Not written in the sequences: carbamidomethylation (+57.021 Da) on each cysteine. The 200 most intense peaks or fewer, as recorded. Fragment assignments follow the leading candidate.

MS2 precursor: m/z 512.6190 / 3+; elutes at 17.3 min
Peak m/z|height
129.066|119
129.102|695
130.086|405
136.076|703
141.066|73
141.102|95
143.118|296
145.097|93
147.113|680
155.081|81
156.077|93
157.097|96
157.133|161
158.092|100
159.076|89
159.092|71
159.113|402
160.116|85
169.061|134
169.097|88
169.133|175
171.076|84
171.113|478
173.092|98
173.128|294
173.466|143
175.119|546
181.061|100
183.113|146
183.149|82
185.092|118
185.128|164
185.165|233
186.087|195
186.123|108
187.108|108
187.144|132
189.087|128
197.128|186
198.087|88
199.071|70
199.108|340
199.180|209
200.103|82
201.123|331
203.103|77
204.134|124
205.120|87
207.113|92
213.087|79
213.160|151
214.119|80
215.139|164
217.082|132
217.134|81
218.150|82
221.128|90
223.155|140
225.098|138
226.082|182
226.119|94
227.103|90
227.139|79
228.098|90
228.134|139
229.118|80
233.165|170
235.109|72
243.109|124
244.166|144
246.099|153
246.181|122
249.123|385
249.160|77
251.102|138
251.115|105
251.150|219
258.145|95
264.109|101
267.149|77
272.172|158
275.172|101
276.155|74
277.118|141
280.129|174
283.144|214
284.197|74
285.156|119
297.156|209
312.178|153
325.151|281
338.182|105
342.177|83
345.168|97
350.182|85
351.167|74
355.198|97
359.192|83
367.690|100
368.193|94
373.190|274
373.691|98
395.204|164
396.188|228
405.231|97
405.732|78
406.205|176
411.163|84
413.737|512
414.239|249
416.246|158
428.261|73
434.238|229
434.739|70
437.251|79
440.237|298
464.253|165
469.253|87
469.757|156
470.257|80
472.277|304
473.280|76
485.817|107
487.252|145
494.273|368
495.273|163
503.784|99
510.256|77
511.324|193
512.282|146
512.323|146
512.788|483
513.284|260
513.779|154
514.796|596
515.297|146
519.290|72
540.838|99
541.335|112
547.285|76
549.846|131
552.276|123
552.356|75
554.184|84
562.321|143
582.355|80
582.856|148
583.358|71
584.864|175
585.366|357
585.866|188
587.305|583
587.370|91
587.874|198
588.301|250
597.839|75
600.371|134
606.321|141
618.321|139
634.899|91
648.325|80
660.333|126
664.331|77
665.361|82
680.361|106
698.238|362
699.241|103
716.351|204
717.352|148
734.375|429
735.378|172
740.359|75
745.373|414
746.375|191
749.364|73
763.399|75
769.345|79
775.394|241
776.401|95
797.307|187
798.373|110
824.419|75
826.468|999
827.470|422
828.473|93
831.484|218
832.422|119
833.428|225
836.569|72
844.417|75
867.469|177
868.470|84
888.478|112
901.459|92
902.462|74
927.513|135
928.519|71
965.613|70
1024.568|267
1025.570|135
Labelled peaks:
147.11: y1 +K
276.16: y2 +E
472.28: y4 +PV
600.37: y5 +K
826.47: y7 +PE
413.74: y7^2
927.51: y8 +T
1024.57: y9 +P
562.32: y10^2 +V
597.84: y11^2 +A
243.11: b2 +QN
342.18: b3 +V
129.10: y1-H2O
130.09: y1-NH3
258.15: y2-H2O
582.36: y5-H2O
503.78: y9-H2O^2
225.10: b2-H2O
226.08: b2-NH3
325.15: b3-NH3
395.20: b4-H2O
396.19: b4-NH3
494.27: b5-H2O
285.16: int NVA
355.20: int PEK
680.36: int PEKPVE
414.24: y7^2 iso1
473.28: y4 iso1
495.27: b5-H2O iso1
827.47: y7 iso1
828.47: y7 iso2
928.52: y8 iso1
1025.57: y9 iso1
Interpretation: QNVAVPTPEKPVEK
Match confidence: confident, 98%
Elemental formula: C68H114N18O22; Monoisotopic mass: 1534.8355 Da; Error: -0.2 ppm; Matched intensity: 23%; Backbone bonds with an ion: 10 of 13; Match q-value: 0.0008; Neutral mass: 1534.835 Da

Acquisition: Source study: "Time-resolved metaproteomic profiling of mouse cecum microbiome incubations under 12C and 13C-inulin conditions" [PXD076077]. Protein digestion was performed with trypsin. Recorded with HCD fragmentation (instrument: Orbitrap Fusion).